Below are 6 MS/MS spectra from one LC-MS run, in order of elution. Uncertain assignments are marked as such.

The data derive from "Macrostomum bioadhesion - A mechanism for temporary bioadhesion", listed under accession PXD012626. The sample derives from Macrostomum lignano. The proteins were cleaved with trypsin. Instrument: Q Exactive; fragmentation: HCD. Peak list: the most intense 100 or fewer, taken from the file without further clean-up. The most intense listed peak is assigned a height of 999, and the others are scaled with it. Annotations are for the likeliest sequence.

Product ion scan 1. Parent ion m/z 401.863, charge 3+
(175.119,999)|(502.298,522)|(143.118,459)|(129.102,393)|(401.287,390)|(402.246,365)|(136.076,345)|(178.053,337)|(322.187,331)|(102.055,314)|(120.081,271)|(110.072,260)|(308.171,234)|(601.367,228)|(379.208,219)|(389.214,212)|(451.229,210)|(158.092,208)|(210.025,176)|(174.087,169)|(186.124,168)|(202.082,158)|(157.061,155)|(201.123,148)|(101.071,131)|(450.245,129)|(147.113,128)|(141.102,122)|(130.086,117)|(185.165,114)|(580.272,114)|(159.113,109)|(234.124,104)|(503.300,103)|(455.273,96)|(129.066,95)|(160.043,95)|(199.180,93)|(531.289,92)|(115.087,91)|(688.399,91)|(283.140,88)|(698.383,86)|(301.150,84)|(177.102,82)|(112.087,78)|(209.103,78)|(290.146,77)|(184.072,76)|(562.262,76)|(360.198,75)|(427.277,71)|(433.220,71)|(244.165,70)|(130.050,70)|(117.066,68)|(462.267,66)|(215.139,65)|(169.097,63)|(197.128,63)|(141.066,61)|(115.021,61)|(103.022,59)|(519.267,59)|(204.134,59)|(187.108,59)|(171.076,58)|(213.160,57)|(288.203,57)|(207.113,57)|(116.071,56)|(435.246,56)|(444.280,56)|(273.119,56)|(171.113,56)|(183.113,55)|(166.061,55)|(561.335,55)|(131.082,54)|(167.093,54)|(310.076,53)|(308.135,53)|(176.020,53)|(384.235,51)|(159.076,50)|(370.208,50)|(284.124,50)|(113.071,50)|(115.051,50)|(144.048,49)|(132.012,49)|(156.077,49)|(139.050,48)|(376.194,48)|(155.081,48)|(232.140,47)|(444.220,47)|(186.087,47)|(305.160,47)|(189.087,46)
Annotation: y1 175.119 | y2 322.187 | y3 451.229 | y4 580.272 | b1 171.113 | b2 308.171 | b3 379.208 | b4 450.245 | y1-NH3 158.092 | y2-NH3 305.160 | y3-H2O 433.220 | y4-H2O 562.262 | b5-H2O 519.267 | a1 143.118 | imm. E 102.055 | imm. H 110.072 | imm. R-NH3 112.087 | imm. F 120.081
First choice: [+57.0215]-IHAASSEEFR
Certainty: 0.65
Runners-up: IH[+57.0215]AASSEEFR (prob. 0.20)
The fragments leave the site open.

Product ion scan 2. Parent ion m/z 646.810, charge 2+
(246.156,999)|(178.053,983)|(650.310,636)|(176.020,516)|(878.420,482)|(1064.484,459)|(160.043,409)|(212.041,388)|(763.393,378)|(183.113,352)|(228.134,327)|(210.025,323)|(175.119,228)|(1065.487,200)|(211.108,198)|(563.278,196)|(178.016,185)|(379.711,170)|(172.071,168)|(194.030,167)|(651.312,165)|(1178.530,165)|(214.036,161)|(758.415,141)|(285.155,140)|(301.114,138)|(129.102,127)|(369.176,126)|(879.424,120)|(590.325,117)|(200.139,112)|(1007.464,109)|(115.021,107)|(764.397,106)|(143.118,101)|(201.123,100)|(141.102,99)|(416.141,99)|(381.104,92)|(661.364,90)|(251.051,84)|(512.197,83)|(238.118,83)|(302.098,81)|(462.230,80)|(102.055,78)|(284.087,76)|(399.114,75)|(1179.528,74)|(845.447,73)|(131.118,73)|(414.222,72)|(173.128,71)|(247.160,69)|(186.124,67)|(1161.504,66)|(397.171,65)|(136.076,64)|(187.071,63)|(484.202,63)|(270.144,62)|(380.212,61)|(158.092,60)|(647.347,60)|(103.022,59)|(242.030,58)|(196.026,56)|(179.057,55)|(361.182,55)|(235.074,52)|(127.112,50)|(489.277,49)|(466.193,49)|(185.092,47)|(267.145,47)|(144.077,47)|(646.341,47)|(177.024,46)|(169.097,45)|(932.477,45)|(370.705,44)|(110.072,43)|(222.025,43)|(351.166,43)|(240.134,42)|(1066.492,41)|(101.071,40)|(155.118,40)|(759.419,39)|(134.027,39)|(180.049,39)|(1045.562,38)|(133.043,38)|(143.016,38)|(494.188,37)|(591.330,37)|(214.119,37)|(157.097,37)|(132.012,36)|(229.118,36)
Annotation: y1 175.119 | y2 246.156 | y3 361.182 | y4 462.230 | y5 563.278 | y6 650.310 | y7 763.393 | y8 878.420 | y9 1007.464 | y10 1064.484 | y11 1178.530 | b2 228.134 | b3 285.155 | y1-NH3 158.092 | y11-NH3 1161.504 | b2-NH3 211.108 | b3-H2O 267.145 | b4-NH3 397.171 | b5-NH3 512.197 | a2 200.139 | int GED-H2O 284.087 | int NGE 301.114 | int GED 302.098 | int NGED 416.141 | imm. E 102.055 | y2 13C 247.160 | y6 13C 651.312 | y7 13C 764.397 | y8 13C 879.424 | y10 13C 1065.487 | y10 13C2 1066.492 | y11 13C 1179.528
First choice: INGEDLSTTDAR via the M+1 peak
Certainty: 0.99
Order taken from the database: none

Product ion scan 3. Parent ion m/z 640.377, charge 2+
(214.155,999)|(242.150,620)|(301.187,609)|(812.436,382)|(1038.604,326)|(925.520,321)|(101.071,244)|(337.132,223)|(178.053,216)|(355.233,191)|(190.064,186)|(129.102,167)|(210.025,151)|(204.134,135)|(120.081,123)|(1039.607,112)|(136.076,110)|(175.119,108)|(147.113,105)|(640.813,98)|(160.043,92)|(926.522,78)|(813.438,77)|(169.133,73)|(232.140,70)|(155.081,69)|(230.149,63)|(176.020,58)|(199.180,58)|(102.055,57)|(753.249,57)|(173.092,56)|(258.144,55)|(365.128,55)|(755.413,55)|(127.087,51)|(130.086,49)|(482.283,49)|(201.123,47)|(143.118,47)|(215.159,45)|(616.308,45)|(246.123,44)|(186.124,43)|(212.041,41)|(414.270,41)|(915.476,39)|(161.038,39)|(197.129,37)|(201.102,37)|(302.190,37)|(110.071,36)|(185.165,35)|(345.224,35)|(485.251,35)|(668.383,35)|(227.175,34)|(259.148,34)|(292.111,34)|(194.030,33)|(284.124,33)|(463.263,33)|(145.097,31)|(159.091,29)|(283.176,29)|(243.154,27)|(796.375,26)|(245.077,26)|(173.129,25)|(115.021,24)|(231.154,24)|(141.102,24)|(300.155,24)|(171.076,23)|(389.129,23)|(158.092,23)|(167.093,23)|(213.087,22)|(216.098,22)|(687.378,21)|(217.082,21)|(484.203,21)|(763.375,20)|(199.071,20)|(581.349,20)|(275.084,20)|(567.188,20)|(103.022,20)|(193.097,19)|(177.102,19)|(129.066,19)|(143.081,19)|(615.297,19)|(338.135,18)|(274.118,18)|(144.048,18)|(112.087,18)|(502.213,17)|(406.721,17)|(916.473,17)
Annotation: y1 175.119 | y2 232.140 | y3 345.224 | y4 482.283 | y5 581.349 | y6 668.383 | y7 755.413 | y8 812.436 | y8++ 406.721 | y9 925.520 | y9++ 463.263 | y10 1038.604 | b1 129.066 | b2 242.150 | b3 355.233 | y1-NH3 158.092 | a1 101.071 | a2 214.155 | int II-CO 199.180 | int II 227.175 | int LGS 258.144 | imm. H 110.071 | imm. R-NH3 112.087 | a2 13C 215.159 | b2 13C 243.154 | y8 13C 813.438 | y9 13C 926.522 | y10 13C 1039.607
First choice: [+57.0215]-AIILGSSVHIGR
Certainty: 0.75

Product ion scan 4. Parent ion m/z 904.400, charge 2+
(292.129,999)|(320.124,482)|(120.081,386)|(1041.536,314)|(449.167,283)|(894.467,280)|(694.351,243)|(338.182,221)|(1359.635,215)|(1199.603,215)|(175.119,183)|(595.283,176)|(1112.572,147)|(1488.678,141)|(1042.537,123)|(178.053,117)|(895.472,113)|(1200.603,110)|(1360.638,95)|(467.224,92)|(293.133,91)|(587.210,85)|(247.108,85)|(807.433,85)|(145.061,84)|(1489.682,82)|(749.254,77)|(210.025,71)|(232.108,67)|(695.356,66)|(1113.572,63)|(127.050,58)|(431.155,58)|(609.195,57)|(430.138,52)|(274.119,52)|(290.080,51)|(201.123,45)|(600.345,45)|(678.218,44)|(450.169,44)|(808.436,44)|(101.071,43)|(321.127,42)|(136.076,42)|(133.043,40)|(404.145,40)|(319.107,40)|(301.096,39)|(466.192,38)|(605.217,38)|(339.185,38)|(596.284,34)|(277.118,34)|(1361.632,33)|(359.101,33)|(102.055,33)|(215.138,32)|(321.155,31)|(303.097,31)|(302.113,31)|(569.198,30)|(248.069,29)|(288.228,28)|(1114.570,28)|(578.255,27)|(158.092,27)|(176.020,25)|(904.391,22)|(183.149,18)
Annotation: y1 175.119 | y2 338.182 | y3 467.224 | y4 595.283 | y5 694.351 | y6 807.433 | y7 894.467 | y8 1041.536 | y9 1112.572 | y10 1199.603 | y11 1359.635 | y12 1488.678 | b2 320.124 | b3 449.167 | b4 609.195 | y1-NH3 158.092 | y2-NH3 321.155 | y4-NH3 578.255 | b2-H2O 302.113 | b3-H2O 431.155 | b5-H2O 678.218 | b6-H2O 749.254 | a1 145.061 | a2 292.129 | int SI 201.123 | int C[+57.0215]S 248.069 | int FE 277.118 | int EC[+57.0215] 290.080 | int C[+57.0215]SA-H2O 301.096 | int C[+57.0215]SA 319.107 | imm. Q 101.071 | imm. E 102.055 | imm. F 120.081 | imm. C(cam) 133.043 | imm. Y 136.076 | a2 13C 293.133 | b2 13C 321.127 | y2 13C 339.185 | b3 13C 450.169 | y4 13C 596.284 | y5 13C 695.356 | y6 13C 808.436 | y7 13C 895.472 | y8 13C 1042.537 | y9 13C 1113.572 | y9 13C2 1114.570 | y10 13C 1200.603 | y11 13C 1360.638 | y11 13C2 1361.632 | y12 13C 1489.682
First choice: [+57.0215]-DFEC[+57.0215]SAFSIVQEYR
Certainty: 0.55
Runners-up: D[+57.0215]FEC[+57.0215]SAFSIVQEYR (prob. 0.15)
The fragments leave the site open.

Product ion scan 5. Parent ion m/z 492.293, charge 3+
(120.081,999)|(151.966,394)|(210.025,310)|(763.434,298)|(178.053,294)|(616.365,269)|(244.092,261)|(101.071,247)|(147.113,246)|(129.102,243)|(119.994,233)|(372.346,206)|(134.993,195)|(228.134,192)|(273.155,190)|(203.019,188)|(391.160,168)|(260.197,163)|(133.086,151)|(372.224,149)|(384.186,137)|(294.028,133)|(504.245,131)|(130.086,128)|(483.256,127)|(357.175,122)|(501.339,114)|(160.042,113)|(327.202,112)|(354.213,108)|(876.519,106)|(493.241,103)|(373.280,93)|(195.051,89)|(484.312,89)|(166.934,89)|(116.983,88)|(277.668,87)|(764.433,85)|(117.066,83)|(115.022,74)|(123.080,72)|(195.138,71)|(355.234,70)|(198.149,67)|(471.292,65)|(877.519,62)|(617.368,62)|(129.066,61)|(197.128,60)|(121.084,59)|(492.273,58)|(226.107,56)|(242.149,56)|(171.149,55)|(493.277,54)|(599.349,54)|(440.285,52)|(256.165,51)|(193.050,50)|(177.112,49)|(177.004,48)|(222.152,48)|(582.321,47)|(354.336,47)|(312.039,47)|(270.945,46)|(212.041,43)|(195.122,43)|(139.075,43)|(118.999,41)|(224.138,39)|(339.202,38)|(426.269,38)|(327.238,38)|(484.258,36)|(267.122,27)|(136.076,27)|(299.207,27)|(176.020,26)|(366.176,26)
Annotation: y1 147.113 | y2 260.197 | y3 373.280 | y4 501.339 | y5 616.365 | y6 763.434 | y7 876.519 | b2 273.155 | b3 372.224 | b4 471.292 | b5 599.349 | y1-H2O 129.102 | y1-NH3 130.086 | y4-NH3 484.312 | b3-H2O 354.213 | b5-NH3 582.321 | a1 117.066 | int VVQ 327.202 | int KVV 327.238 | int QLL 355.234 | int DQL 357.175 | int FDQ 391.160 | int VVQL 440.285 | int QLFD 504.245 | imm. Q 101.071 | imm. F 120.081 | imm. F 13C 121.084 | y5 13C 617.368 | y6 13C 764.433 | y7 13C 877.519
First choice: [+57.0215]-SKVVQLFDQLLK
Certainty: 0.65
Runners-up: SK[+57.0215]VVQLFDQLLK (prob. 0.10)
The fragments leave the site open.

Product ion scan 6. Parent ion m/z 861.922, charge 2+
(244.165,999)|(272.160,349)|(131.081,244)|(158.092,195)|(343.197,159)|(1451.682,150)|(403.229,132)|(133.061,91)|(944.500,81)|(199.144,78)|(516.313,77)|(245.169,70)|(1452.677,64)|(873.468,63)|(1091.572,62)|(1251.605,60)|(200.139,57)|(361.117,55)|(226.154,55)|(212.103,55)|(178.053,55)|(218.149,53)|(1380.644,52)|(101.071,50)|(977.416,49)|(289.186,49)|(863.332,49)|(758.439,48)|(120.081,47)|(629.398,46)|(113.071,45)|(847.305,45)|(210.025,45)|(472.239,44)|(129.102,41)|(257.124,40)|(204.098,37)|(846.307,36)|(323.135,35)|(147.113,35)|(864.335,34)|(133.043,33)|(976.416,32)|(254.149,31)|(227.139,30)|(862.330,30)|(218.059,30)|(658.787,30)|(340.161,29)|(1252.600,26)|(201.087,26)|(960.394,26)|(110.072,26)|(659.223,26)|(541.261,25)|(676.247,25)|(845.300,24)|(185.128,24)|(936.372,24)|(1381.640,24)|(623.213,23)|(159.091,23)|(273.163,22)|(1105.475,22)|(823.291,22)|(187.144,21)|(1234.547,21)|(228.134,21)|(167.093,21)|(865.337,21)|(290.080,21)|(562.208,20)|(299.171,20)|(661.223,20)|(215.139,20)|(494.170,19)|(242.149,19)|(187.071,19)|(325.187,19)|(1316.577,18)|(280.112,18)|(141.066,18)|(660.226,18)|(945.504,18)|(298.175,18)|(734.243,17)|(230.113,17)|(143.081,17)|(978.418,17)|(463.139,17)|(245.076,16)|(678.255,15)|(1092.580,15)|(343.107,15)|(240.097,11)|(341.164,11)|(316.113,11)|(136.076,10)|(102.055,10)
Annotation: y1 147.113 | y2 218.149 | y3 289.186 | y4 403.229 | y5 516.313 | y6 629.398 | y7 758.439 | y8 873.468 | y9 944.500 | y10 1091.572 | y11 1251.605 | y12 1380.644 | y13 1451.682 | b2 272.160 | b3 343.197 | b4 472.239 | y1-H2O 129.102 | y2-H2O 200.139 | b2-H2O 254.149 | b3-H2O 325.187 | a1 131.081 | a2 244.165 | int AA 143.081 | int IA 185.128 | int AD 187.071 | int AE 201.087 | int IN 228.134 | int DE 245.076 | int NAA 257.124 | int EC[+57.0215] 290.080 | int INA 299.171 | int ADE 316.113 | int AEC[+57.0215]-H2O 343.107 | int AEC[+57.0215] 361.117 | int C[+57.0215]FAD 494.170 | imm. E 102.055 | imm. F 120.081 | imm. C(cam) 133.043 | a2 13C 245.169 | b2 13C 273.163 | y9 13C 945.504 | y10 13C 1092.580 | y11 13C 1252.600 | y12 13C 1381.640 | y13 13C 1452.677
First choice: [+57.0215]-TIAEC[+57.0215]FADELINAAK
Certainty: 0.65